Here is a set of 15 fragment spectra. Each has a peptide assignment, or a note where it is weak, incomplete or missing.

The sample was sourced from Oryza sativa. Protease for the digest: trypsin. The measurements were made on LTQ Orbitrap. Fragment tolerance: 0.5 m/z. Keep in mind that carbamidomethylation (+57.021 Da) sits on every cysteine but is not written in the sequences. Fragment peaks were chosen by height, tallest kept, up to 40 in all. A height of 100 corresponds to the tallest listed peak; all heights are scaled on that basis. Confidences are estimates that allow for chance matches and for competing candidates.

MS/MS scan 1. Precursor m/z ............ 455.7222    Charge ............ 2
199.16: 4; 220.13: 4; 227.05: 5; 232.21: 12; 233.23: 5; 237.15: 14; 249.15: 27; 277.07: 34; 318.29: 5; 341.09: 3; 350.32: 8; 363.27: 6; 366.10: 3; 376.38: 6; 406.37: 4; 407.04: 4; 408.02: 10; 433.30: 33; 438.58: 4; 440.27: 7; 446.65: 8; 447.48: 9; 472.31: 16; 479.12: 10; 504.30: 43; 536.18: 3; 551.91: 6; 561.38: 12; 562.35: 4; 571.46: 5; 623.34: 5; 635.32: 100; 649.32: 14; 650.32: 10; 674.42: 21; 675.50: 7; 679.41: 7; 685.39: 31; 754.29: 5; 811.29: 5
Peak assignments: none
Sequence: none found
Observed mass: 909.430 Da

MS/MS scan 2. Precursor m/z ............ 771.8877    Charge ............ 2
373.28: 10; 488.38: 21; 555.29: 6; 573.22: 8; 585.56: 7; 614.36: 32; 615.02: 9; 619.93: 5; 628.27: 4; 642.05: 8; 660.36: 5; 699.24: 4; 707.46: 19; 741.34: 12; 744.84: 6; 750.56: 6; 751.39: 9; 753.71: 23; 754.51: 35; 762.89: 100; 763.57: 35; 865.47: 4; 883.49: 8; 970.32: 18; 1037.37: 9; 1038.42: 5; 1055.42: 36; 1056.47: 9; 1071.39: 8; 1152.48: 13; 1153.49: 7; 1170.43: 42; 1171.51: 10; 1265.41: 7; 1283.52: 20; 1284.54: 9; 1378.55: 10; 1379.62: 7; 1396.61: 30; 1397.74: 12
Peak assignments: 373.28 [y3], 488.38 [y4], 555.29 [b5-H2O], 573.22 [b5], 614.36 [y11^2], 660.36 [y6], 707.46 [y13^2], 741.34 [a7], 751.39 [b7-H2O], 762.89 [prec-H2O^2], 865.47 [b8-H2O], 883.49 [b8], 970.32 [y9], 1037.37 [b10-H2O], 1055.42 [b10], 1056.47 [b10 M+1], 1071.39 [y10], 1152.48 [b11-H2O], 1170.43 [b11], 1171.51 [b11 M+1], 1265.41 [b12-H2O], 1283.52 [b12], 1284.54 [b12 M+1], 1378.55 [b13-H2O], 1396.61 [b13], 1397.74 [b13 M+1]
Sequence: EADRTPVNGDDLLK
Probability: 0.99
Mass error: -5.0 ppm; Observed mass: 1541.761 Da

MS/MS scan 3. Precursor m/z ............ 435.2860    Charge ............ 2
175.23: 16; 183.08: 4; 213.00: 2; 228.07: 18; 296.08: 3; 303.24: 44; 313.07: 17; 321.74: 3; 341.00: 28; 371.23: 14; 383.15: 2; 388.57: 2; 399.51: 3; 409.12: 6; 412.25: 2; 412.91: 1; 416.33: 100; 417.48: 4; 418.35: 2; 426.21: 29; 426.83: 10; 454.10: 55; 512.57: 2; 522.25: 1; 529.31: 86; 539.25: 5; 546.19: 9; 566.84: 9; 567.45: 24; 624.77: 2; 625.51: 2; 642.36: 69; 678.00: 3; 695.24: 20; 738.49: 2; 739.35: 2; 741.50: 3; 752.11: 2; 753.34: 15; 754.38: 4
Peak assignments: 175.23 [y1], 228.07 [b3], 303.24 [y2], 321.74 [y5^2], 341.00 [b4], 371.23 [y6^2], 416.33 [y3], 417.48 [y3 M+1], 426.21 [prec-H2O^2], 454.10 [b5], 529.31 [y4], 567.45 [b6], 642.36 [y5], 695.24 [b7], 741.50 [y6]
Sequence: AGVLLLQR
Probability: 0.85
Next best: none of these - 0.15
Mass error: +9.2 ppm; Observed mass: 868.557 Da

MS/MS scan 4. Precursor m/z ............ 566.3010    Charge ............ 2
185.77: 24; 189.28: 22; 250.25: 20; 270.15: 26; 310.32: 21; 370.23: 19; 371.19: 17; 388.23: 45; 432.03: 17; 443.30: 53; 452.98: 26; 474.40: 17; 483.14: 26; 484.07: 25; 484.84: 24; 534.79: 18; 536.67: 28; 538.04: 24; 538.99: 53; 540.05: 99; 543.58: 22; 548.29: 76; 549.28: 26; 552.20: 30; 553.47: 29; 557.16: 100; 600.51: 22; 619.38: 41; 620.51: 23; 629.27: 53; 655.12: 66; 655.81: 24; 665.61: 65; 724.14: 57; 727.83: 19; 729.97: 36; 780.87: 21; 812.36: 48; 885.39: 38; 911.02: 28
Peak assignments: none
Sequence: unassigned
Observed mass: 1130.587 Da

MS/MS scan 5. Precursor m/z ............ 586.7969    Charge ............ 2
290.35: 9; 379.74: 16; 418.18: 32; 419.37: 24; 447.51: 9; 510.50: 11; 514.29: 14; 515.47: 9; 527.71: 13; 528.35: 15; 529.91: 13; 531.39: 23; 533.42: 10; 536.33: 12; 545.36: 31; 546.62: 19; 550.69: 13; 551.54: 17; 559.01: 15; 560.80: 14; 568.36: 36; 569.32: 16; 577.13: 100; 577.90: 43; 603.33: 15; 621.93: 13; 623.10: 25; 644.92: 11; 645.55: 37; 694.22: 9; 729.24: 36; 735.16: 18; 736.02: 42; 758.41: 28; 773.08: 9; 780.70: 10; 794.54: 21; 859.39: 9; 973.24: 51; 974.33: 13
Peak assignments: none
Sequence: no peptide assigned
Observed mass: 1171.579 Da

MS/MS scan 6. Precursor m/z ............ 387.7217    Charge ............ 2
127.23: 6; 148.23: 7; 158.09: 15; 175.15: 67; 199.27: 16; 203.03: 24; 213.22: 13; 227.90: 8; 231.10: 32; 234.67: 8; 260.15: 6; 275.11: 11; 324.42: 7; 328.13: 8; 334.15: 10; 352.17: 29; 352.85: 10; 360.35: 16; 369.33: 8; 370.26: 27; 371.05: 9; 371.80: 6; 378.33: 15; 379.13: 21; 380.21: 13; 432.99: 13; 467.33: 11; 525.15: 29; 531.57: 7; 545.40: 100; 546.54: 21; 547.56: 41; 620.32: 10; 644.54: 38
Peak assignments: none
Sequence: no peptide assigned
Observed mass: 773.429 Da

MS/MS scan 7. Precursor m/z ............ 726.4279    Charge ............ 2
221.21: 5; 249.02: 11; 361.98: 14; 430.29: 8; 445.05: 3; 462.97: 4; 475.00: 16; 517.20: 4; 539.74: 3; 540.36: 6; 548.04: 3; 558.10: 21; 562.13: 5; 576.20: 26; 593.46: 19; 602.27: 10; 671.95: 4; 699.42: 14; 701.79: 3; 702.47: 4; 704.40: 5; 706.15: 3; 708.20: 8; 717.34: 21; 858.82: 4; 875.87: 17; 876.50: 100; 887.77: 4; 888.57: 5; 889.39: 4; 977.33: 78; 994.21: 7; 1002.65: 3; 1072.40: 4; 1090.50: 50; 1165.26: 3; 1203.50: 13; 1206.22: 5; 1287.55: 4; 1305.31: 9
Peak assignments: 249.02 [b2], 361.98 [b3], 475.00 [b4], 548.04 [a5], 558.10 [b5-H2O], 576.20 [b5], 593.46 [y10-H2O^2], 602.27 [y10^2], 717.34 [prec-H2O^2], 876.50 [y7], 977.33 [y8], 1072.40 [y9-H2O], 1090.50 [y9], 1203.50 [y10], 1287.55 [b11-H2O], 1305.31 [b11]
Sequence: TFILTPEQYIVK
Probability: 0.90
Mass error: +23.5 ppm; Observed mass: 1450.841 Da

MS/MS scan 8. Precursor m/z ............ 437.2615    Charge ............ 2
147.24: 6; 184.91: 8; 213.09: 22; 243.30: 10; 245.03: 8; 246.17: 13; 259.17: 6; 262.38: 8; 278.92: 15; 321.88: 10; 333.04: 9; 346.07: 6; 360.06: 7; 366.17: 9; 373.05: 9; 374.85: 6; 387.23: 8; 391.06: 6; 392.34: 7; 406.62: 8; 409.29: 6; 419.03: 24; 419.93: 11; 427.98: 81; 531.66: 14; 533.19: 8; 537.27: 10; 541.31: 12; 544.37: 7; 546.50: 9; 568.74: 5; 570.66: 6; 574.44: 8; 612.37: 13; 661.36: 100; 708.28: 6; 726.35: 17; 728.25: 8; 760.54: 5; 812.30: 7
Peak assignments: 213.09 [b2], 245.03 [y2-NH3], 333.04 [y3], 427.98 [prec-H2O^2], 541.31 [b5], 574.44 [y5], 612.37 [b6], 661.36 [y6], 760.54 [y7]
Sequence: IVSQLASR
Probability: 0.90
Mass error: +0.6 ppm; Observed mass: 872.508 Da

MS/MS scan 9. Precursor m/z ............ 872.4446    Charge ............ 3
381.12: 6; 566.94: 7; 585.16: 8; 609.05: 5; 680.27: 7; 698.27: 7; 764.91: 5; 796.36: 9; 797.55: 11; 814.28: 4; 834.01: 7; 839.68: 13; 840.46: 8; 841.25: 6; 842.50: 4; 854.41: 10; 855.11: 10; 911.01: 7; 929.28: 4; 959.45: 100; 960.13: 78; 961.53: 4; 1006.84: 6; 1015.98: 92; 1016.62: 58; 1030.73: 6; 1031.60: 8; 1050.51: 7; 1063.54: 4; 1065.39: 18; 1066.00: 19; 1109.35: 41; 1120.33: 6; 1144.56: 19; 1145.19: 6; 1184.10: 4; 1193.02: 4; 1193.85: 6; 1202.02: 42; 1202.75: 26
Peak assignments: 381.12 [b4-H2O], 585.16 [b6], 698.27 [b7], 839.68 [y23^3], 854.41 [a9], 911.01 [y16^2], 959.45 [y17^2], 1015.98 [y18^2], 1063.54 [b20^2], 1066.00 [y19^2], 1109.35 [y20^2], 1120.33 [b21^2], 1144.56 [y21^2], 1202.02 [y22^2]
Sequence: VLDASVIPSSEDRDEGAWVVLTEK
Probability: 0.90
Mass error: -0.3 ppm; Observed mass: 2614.312 Da

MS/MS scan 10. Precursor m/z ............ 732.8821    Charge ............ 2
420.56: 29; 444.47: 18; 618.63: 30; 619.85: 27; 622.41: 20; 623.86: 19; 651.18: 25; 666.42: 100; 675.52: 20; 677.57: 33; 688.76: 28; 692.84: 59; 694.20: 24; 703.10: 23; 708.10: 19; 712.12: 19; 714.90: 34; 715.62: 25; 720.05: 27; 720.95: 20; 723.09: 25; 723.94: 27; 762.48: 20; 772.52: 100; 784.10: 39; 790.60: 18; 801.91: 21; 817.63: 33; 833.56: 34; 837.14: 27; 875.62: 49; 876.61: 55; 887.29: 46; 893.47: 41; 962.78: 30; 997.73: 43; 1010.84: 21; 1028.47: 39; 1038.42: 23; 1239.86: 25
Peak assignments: none
Sequence: no peptide assigned
Observed mass: 1463.750 Da

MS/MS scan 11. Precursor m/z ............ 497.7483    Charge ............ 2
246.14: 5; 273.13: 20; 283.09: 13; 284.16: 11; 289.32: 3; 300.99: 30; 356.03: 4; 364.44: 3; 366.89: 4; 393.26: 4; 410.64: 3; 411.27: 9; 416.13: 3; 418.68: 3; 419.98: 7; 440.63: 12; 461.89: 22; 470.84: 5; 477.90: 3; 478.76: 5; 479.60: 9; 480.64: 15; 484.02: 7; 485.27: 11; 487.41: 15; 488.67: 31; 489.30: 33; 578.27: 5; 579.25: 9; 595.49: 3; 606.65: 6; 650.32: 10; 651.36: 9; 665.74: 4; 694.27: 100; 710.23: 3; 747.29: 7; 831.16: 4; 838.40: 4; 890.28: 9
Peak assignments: 246.14 [y2], 273.13 [a2], 283.09 [b2-H2O], 300.99 [b2], 393.26 [y3], 416.13 [b3], 440.63 [y7^2], 488.67 [prec-H2O^2], 579.25 [y5], 694.27 [y6]
Sequence: NWDADFVK
Probability: 0.90
Mass error: +26.6 ppm; Observed mass: 993.482 Da

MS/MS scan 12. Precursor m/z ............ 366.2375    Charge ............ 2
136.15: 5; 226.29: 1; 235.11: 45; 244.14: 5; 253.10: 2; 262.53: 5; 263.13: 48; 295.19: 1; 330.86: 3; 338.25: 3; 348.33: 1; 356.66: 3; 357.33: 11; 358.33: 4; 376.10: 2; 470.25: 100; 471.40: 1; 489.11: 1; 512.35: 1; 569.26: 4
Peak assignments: none
Sequence: no peptide assigned
Observed mass: 730.460 Da

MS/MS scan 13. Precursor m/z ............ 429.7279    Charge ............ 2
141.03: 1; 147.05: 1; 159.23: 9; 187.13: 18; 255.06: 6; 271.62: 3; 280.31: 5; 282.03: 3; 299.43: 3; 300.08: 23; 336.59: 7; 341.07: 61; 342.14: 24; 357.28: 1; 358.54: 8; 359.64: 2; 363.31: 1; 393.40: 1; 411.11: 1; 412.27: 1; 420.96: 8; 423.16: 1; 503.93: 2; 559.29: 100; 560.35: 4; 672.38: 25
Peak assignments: 159.23 [a2], 187.13 [b2], 280.31 [y5^2], 282.03 [b3-H2O], 300.08 [b3], 336.59 [y6^2], 420.96 [prec-H2O^2], 559.29 [y5], 560.35 [y5 M+1], 672.38 [y6]
Sequence: DALPVTDK
Probability: 0.80
Next best: none of these - 0.20
Observed mass: 857.441 Da

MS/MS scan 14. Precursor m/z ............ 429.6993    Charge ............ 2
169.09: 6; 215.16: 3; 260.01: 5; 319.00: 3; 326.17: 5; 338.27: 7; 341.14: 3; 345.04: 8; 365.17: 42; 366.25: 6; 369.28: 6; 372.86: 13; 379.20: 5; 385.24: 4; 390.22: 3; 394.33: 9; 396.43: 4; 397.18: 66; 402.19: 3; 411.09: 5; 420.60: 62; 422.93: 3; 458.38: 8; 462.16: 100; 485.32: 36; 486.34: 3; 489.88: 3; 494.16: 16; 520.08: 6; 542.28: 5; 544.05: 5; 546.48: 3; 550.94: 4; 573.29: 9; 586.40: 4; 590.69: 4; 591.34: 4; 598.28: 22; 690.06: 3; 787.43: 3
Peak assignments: none
Sequence: none found
Observed mass: 857.384 Da

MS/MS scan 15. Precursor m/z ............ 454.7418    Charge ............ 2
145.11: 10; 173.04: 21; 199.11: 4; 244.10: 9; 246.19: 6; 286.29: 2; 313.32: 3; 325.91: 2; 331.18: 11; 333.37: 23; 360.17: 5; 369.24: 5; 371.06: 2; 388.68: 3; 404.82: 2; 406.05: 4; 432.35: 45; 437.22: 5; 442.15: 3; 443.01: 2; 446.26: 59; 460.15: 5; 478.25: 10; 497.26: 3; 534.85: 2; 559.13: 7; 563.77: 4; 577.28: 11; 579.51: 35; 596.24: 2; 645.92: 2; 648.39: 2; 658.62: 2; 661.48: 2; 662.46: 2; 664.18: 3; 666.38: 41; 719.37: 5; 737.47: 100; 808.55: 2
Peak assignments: none
Sequence: not identified
Observed mass: 907.469 Da